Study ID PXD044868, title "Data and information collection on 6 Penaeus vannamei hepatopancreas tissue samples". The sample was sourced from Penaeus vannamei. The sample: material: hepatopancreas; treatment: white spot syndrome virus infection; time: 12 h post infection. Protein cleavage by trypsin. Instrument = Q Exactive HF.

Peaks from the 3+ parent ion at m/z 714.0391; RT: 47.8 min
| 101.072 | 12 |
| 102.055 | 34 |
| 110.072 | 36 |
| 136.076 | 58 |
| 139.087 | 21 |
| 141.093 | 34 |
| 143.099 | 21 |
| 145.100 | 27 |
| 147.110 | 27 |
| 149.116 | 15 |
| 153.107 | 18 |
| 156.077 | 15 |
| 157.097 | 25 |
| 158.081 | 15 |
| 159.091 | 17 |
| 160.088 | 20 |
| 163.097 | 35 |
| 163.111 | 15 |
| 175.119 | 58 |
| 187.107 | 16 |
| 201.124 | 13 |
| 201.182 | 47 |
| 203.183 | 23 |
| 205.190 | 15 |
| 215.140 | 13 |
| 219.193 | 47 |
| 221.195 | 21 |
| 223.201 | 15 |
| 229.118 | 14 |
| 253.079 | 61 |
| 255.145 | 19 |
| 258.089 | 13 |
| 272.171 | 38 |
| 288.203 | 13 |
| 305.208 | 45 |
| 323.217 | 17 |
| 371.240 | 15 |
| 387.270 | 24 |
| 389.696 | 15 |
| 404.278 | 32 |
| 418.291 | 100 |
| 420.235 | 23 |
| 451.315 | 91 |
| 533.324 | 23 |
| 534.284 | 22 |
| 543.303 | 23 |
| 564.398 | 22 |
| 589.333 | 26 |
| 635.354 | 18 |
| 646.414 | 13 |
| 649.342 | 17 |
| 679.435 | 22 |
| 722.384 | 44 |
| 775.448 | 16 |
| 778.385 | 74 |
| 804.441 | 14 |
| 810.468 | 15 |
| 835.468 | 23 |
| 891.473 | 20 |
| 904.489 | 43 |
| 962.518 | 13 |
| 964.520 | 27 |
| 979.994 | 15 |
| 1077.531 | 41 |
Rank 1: (itraq8)-DTQEIADVEISTYVPR, near certain
Chemical formula: C86[13C]7H150N23[15N]O33
Precursor error: -2.2 ppm
Share of listed intensity explained: 30%
Cleavages seen: 13 of 15
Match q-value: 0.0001
Order not shown by the fragments: T2-Q3, T12-Y13
Ion assignments: 778.39 -> b4; 136.08 -> immonium Y; 175.12 -> y1; 722.38 -> y6; 1077.53 -> b7; 272.17 -> y2; 102.06 -> immonium E; 964.52 -> y8; 835.47 -> y7; 420.24 -> b1; 891.47 -> b5; 255.15 -> y2-NH3; 635.35 -> y5; 649.34 -> b3; 371.24 -> y3; 962.52 -> b6; 101.07 -> immonium Q